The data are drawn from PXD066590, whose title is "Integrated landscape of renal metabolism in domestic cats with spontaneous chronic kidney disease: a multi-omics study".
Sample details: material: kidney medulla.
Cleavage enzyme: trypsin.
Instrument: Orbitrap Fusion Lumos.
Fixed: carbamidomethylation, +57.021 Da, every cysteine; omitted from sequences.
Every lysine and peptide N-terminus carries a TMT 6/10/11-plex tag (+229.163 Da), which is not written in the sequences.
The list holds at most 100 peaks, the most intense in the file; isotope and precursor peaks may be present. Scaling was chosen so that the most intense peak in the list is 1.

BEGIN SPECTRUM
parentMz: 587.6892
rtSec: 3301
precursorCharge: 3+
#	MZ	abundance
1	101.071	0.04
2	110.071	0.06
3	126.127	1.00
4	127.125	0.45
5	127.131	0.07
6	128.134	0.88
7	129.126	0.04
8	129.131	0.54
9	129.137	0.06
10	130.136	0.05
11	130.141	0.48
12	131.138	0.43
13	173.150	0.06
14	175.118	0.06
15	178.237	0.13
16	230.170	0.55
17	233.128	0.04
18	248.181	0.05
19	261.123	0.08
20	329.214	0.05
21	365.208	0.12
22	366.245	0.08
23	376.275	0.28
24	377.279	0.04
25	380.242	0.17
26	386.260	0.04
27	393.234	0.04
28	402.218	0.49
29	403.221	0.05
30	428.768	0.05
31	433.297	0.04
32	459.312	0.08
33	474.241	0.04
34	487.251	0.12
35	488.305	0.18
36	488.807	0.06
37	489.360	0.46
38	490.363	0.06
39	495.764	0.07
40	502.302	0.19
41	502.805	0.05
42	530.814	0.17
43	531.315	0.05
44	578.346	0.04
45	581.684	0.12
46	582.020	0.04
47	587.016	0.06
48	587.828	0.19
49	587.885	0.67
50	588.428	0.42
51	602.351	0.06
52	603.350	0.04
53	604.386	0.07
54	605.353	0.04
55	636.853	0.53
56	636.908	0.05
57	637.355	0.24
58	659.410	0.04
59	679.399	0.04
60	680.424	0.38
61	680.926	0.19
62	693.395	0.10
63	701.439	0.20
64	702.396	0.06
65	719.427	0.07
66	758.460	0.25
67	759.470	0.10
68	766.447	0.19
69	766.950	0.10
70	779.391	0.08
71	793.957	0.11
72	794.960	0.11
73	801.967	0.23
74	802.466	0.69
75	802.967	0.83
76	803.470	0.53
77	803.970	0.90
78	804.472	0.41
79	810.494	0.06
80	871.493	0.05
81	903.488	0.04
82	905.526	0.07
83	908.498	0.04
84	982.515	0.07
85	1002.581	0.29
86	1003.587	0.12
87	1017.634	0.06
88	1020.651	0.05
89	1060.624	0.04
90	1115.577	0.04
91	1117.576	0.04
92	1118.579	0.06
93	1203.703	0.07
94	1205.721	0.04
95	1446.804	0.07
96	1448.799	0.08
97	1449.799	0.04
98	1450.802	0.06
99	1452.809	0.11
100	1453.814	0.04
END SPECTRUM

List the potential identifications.
* GDKPFGPDLK (prob. 99%)

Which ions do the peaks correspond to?
126.127 -> tag reporter; 128.134 -> tag reporter; 230.170 -> whole tag; 129.131 -> tag reporter; 636.853 -> b8 2+; 402.218 -> b2; 130.141 -> tag reporter; 489.360 -> y2; 127.125 -> tag reporter; 131.138 -> tag reporter; 680.424 -> y8 2+; 1002.581 -> y7; 376.275 -> y1; 758.460 -> y5; 637.355 -> b8 2+ iso1; 701.439 -> y4; 502.302 -> b5 2+; 680.926 -> y8 2+ iso1; 530.814 -> b6 2+; 380.242 -> b3 2+; 1003.587 -> y7 iso1; 581.684 -> prec-H2O 3+; 693.395 -> b9 2+; 127.131 -> tag reporter; 905.526 -> y6; 604.386 -> y3; 129.137 -> tag reporter; 490.363 -> y2 iso1; 403.221 -> b2 iso1; 531.315 -> b6 2+ iso1; 130.136 -> tag reporter; 502.805 -> b5 2+ iso1; 428.768 -> b4 2+; 377.279 -> y1 iso1; 659.410 -> int KPFG; 129.126 -> tag reporter; 1060.624 -> b6; 582.020 -> prec-H2O 3+ iso1

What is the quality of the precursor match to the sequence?
From the calculated m/z, 587.6886, an error of +0.9 ppm follows.

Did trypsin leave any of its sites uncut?
No missed sites.

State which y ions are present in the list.
y1, y2, y3, y4, y5, y6, y7 and y8.